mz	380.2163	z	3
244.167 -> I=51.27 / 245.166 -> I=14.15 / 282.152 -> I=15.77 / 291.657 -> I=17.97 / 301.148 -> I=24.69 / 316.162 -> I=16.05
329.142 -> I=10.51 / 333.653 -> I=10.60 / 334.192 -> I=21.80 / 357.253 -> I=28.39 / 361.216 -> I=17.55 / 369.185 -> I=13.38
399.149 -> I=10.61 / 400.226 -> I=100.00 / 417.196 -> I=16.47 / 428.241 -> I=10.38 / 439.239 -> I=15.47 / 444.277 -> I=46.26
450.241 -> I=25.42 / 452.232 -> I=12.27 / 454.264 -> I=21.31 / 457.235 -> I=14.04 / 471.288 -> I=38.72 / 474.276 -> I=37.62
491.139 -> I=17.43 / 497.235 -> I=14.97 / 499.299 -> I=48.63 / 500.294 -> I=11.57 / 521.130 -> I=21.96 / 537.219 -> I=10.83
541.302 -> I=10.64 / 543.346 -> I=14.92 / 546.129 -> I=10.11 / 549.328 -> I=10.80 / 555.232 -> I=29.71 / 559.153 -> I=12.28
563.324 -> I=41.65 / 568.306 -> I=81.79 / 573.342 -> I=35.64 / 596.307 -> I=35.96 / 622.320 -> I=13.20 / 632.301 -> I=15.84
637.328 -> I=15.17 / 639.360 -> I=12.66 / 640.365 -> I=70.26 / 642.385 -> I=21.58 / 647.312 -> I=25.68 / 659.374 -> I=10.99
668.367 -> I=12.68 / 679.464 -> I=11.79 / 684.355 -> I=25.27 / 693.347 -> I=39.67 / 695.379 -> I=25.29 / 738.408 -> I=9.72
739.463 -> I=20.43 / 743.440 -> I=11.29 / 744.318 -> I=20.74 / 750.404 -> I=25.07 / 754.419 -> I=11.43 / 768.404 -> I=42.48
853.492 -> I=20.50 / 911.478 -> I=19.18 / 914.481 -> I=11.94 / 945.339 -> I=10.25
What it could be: {"VKGDVD[-18.0106]VSLPK": "90%"}
Monoisotopic mass: 1137.6394 Da | Precursor mass error: -10.8 ppm | Share of listed intensity explained: 31% | Backbone bonds with an ion: 7 of 10 | Protein: Neuroblast differentiation-associated protein AHNAK (AHNAK, Q09666) | Neutral mass: 1137.627 Da | Order taken from the database: V1-K2, G3-D4, P10-K11
Fragment matches: y(2) at 244.167, y(3) at 357.253, y(4) at 444.277, y(5) at 543.346, y(6) at 640.365, y(9) at 911.478, b(4) at 400.226, b(5) at 499.299, b(6) at 596.307, b(7) at 695.379, y(7)-18^2 at 361.216, b(9)-18^2 at 439.239

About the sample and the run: Sample origin: Homo sapiens. Experimental condition: material: esophageal biopsy. enzyme=trypsin. The peptides were measured on timsTOF Pro 2.